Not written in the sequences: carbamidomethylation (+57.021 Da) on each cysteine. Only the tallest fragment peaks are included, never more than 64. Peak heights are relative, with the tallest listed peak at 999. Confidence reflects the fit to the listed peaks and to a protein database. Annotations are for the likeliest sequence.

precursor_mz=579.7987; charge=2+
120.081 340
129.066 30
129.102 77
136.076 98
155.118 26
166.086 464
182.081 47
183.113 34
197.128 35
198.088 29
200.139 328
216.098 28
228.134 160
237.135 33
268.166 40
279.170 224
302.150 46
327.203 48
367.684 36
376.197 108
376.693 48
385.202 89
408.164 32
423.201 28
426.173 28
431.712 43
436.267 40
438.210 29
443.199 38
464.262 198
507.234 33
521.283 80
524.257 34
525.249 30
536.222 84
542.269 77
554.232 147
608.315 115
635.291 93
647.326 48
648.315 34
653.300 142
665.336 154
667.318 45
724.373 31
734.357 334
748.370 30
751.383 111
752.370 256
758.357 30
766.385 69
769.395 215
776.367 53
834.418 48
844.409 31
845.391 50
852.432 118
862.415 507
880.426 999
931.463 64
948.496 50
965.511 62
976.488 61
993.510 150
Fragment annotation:
y1 +F 166.086
y2 +L 279.170
y9 931.463
b2 +NI 228.134
b3 +V 327.203
b4 +H 464.262
b5 +G 521.283
b6 +S 608.315
b7 +G 665.336
b8 +S 752.370
b9 +Q 880.426
b10 +L 993.510
b7-H2O 647.326
b7-NH3 648.315
b8-H2O 734.357
b8-H2O 2+ 367.684
b9-H2O 862.415
b9-H2O 2+ 431.712
b10-NH3 976.488
a2 200.139
a4 436.267
a8 724.373
a9 852.432
a10 965.511
int. SQ-H2O 198.088
int. SQ 216.098
int. VH 237.135
imm. F 120.081
Rank 1: NIVHGSGSQLF (confident, 99%)
Mods: none
Calculated mass: 1157.5829 Da
Mass error: -0.1 ppm
Matched intensity: 69%
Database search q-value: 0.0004
Precursor neutral mass: 1157.583 Da
Termini: one end was not made by the enzyme
Order taken from the database: N1-I2

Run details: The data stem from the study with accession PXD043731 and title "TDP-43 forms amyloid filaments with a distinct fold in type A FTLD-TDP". Species: Homo sapiens. The proteins were cleaved with chymotrypsin. The mass spectrometer used was Orbitrap Eclipse, with HCD as the fragmentation method.